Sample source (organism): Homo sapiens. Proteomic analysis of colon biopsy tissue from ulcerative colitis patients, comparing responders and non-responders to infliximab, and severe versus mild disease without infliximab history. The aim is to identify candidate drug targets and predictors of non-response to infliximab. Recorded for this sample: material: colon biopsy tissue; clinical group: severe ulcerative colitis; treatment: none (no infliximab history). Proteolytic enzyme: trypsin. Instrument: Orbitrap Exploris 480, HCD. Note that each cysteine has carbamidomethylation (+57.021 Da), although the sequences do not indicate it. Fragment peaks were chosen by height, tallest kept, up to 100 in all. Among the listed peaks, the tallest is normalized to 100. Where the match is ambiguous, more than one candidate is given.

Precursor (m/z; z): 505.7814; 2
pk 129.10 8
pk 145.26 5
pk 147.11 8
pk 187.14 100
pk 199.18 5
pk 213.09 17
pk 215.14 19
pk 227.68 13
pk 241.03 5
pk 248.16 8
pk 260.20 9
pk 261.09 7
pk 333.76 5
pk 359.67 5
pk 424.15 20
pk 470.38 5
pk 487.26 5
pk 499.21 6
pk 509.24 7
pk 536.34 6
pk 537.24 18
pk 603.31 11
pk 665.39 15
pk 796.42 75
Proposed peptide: TLMEYLIK, probability 99%
Mods: none
Elemental formula: C47H79N9O13S
Protein match: Epsin-1 (EPN1, Q9Y6I3)
Protein positions: 79-86
Measured neutral mass: 1009.548 Da
Termini: one end was not made by the enzyme
Assignments:
* 187.14 = a(2)+
* 796.42 = y(6)+
* 424.15 = int(MEY)
* 215.14 = b(2)+
* 537.24 = int(LMEY)
* 665.39 = y(5)+
* 260.20 = y(2)+
* 129.10 = y(1)-H2O+
* 147.11 = y(1)+
* 261.09 = int(ME)
* 536.34 = y(4)+